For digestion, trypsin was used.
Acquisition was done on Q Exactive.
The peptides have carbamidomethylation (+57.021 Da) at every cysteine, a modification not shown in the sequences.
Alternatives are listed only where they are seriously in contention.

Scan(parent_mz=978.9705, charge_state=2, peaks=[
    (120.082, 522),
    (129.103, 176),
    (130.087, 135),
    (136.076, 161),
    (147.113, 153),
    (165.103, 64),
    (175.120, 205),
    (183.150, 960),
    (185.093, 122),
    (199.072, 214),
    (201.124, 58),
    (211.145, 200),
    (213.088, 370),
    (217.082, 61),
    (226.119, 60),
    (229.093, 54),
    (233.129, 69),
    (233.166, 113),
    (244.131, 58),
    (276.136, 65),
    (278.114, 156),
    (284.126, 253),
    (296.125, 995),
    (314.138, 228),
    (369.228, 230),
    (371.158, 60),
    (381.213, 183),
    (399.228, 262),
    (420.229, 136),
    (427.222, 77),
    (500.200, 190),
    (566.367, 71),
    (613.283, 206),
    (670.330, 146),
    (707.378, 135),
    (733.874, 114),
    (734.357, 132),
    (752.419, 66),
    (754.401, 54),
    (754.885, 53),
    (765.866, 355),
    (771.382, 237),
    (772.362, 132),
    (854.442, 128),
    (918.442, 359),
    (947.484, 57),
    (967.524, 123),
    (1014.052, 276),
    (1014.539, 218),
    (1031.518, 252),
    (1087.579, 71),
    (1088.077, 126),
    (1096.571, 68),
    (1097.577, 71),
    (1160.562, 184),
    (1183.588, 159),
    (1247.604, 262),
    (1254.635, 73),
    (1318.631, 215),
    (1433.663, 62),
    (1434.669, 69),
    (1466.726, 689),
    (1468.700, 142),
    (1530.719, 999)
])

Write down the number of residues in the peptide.
Number of residues: 17.

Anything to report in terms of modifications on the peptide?
Yes. Present: oxidation on M14.

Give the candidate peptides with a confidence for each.
ESPIPDASELFTNM(ox)YVK (confidence 99%)

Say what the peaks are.
120.082: imm(F)
129.103: y1-H2O
130.087: y1-NH3
136.076: imm(Y)
147.113: y1
183.150: int PI-CO
185.093: int SP
199.072: b2-H2O
211.145: int PI
213.088: int PD
217.082: b2
284.126: int PDA
296.125: b3-H2O
314.138: b3
371.158: int PDAS
399.228: a4
427.222: b4
500.200: int PDASE
613.283: int PDASEL
670.330: y5
707.378: y6-CH4SO
765.866: y13²⁺
771.382: y6
854.442: y7-CH4SO
918.442: y7
967.524: y8-CH4SO
1031.518: y8
1096.571: y9-CH4SO
1097.577: y9-CH4SO iso1
1160.562: y9
1247.604: y10
1254.635: y11-CH4SO
1318.631: y11
1433.663: y12
1434.669: y12 iso1
1466.726: y13-CH4SO
1530.719: y13

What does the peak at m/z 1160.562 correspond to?
You are looking at y9 at m/z 1160.562, which corresponds to the last 9 residues (ELFTNMYVK), charge 1+.

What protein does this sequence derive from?
Pyruvate dehydrogenase E1 component subunit alpha-2, mitochondrial (IAR4, Q8H1Y0), residues 358 to 374 (shared; other genes: 2).

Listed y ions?
y1, y5, y6, y7, y8, y9, y10, y11, y12 and y13.